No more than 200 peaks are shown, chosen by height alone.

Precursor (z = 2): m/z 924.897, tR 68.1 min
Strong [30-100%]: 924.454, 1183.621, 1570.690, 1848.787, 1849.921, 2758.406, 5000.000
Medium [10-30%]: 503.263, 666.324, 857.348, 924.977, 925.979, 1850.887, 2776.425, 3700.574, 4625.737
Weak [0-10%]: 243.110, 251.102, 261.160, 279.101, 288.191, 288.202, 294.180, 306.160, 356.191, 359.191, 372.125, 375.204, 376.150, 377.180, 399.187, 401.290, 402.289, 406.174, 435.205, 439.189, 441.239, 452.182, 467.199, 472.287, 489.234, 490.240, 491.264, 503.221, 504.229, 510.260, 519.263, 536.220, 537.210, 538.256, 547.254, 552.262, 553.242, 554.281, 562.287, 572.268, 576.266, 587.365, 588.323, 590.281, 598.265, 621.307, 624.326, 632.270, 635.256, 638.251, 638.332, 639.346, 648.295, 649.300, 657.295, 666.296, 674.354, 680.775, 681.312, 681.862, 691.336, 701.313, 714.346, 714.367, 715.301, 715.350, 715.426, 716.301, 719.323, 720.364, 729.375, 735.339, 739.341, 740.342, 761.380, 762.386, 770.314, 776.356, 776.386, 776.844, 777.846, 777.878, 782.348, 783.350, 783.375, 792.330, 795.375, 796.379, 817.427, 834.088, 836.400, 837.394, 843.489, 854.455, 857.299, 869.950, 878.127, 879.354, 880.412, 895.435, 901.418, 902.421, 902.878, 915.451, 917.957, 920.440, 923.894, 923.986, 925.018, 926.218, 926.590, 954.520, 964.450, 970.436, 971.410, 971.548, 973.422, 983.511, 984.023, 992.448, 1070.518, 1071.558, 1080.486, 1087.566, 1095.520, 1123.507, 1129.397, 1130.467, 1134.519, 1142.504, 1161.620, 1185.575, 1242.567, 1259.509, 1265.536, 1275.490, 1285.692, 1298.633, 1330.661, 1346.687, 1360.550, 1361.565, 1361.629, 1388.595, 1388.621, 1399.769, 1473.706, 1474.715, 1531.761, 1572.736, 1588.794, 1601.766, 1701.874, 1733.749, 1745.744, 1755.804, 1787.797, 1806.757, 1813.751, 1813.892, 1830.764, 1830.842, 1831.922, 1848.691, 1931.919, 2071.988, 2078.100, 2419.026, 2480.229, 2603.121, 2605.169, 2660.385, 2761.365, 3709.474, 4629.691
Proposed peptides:
- DYPLTEC(cam)LSGDYEMR, probability 99%
Monoisotopic mass: 1847.7706 Da
Matched intensity: 27%
Cleavages seen: 12 of 14
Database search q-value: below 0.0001
Order not shown by the fragments: G10-D11, M14-R15
Assigned peaks: y_13 at 1570.690, p at 1848.787, y_7 at 857.348, y_9 at 1130.467, y_8 at 970.436, y_10 at 1259.509, y_6 at 770.314, b_6-18 at 701.313, y_13-18^2+ at 776.844, y_4 at 598.265, y_11 at 1360.550, b_3 at 376.150, int(PLTEC(cam)L) at 714.346, b_6 at 719.323, y_14 at 1733.749, int(PLTEC(cam)L) iso1 at 715.350, b_5 at 590.281, b_4 at 489.234, b_5-18 at 572.268, y_11 iso1 at 1361.565, a_5 at 562.287, b_4 iso1 at 490.240, b_7 at 879.354, y_2 at 306.160, y_11^2+ at 680.775, a_2 at 251.102, b_2 at 279.101, b_8 at 992.448, y_3 at 435.205, a_8 at 964.450

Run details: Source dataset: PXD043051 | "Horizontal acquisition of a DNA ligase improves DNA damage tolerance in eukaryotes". The origin of the sample is Adineta vaga. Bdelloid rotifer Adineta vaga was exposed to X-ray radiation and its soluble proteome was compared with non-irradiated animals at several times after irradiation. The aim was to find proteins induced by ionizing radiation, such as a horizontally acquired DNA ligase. The sample: material: whole animal soluble protein extract. The enzyme used for digestion was trypsin. Spectrometer: timsTOF Pro.